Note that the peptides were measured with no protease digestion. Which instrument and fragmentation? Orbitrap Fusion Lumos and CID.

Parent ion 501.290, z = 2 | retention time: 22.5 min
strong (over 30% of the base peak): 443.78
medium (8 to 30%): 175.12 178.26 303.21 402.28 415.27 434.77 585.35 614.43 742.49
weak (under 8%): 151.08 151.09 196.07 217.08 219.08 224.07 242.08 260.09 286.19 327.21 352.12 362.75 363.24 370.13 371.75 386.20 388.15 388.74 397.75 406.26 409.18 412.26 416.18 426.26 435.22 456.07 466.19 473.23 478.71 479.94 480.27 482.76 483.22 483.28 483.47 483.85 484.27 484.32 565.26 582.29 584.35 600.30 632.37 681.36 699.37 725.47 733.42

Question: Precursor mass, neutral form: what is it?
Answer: M = (m/z − 1.00728) × 2 = 1000.565 Da.

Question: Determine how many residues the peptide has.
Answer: Its length is 9 residues.

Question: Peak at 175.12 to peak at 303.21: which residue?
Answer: A gap of 128.09 fits lysine (K), residue mass 128.09.

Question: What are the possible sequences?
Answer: DGSQLVVKR 0.99

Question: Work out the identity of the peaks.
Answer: 175.12 is y1 | 242.08 is b3-H2O | 260.09 is b3 | 286.19 is y2-NH3 | 303.21 is y2 | 363.24 is y6-NH3^2+ | 370.13 is b4-H2O | 371.75 is y6^2+ | 386.20 is int(GSQL) | 388.15 is b4 | 402.28 is y3 | 406.26 is y7-H2O^2+ | 415.27 is y7^2+ | 434.77 is y8-H2O^2+ | 443.78 is y8^2+ | 483.22 is b5-H2O | 484.32 is y4-NH3 | 582.29 is b6-H2O | 600.30 is b6 | 614.43 is y5 | 681.36 is b7-H2O | 699.37 is b7 | 725.47 is y6-NH3 | 742.49 is y6

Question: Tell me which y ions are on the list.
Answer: y1, y2, y3, y5, y6, y7 and y8.

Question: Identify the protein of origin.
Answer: Lysine-specific demethylase 4A (KDM4A, O75164), residues 992 to 1000.

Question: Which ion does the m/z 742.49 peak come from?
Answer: m/z 742.49: y6, the last 6 residues (QLVVKR), charge 1+.